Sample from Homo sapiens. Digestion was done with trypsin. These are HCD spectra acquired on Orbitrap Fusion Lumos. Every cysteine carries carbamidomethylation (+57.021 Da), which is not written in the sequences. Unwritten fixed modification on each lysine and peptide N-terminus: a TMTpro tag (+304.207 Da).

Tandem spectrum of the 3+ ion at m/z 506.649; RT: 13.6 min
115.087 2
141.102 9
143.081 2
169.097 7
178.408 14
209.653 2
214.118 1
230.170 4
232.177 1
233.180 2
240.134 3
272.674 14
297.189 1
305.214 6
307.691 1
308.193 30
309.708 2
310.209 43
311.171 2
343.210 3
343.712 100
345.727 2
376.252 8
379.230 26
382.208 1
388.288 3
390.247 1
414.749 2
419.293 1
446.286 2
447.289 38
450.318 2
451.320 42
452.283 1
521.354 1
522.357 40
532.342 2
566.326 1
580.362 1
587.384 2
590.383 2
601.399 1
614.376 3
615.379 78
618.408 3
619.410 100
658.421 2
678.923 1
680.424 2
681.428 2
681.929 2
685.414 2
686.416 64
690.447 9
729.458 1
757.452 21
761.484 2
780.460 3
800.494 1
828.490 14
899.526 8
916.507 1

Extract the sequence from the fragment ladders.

The precursor appears at m/z 506.649 with charge 3+; its neutral mass is 1516.925 Da.

y ions read from the C-terminal end; the starting point is water plus a proton (19.018):
y1 451.320: +432.302 = K(+304.21)
y2 522.357: +71.037 = A
y3 619.410: +97.053 = P
y4 690.447: +71.037 = A
y5 761.484: +71.037 = A
Between the last y ion and the whole peptide (MH+): 756.45 = residues not identified by this step

In the b series, reading runs from the N-terminus and begins at a proton (1.007):
b1 376.252: +375.245 = A with the terminal +304.21
b2 447.289: +71.037 = A
b4 615.379: +168.090 = possibly A + P
b5 686.416: +71.037 = A
b6 757.452: +71.036 = A
b7 828.490: +71.038 = A
b8 899.526: +71.036 = A
Gap between the last b ion and the whole peptide (MH+, less water): 600.40 = residues not identified by this step

Result: AA[gap 168.090]AAAAPAK, incomplete where a mass is shown.

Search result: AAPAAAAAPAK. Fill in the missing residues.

PA weighs 168.090, for the gap of 168.090.
The whole peptide comes to 1516.922 Da, against 1516.925 measured.

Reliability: 99%
Fragment matches:
* 451.320 = y1
* 522.357 = y2
* 619.410 = y3
* 310.209 = y3(2+)
* 690.447 = y4
* 345.727 = y4(2+)
* 761.484 = y5
* 452.283 = y7(2+)
* 376.252 = b1
* 447.289 = b2
* 615.379 = b4
* 686.416 = b5
* 757.452 = b6
* 828.490 = b7
* 899.526 = b8
* 601.399 = y3-18
* 419.293 = a2
* 587.384 = a4
* 658.421 = a5
* 729.458 = a6
* 800.494 = a7
* 115.087 = AA-28 internal
* 141.102 = AP-28 internal
* 143.081 = AA internal
* 169.097 = AP internal
* 214.118 = AAA internal
* 240.134 = APA internal
* 311.171 = APAA internal
* 382.208 = PAAAA internal
* 305.214 = cleaved tag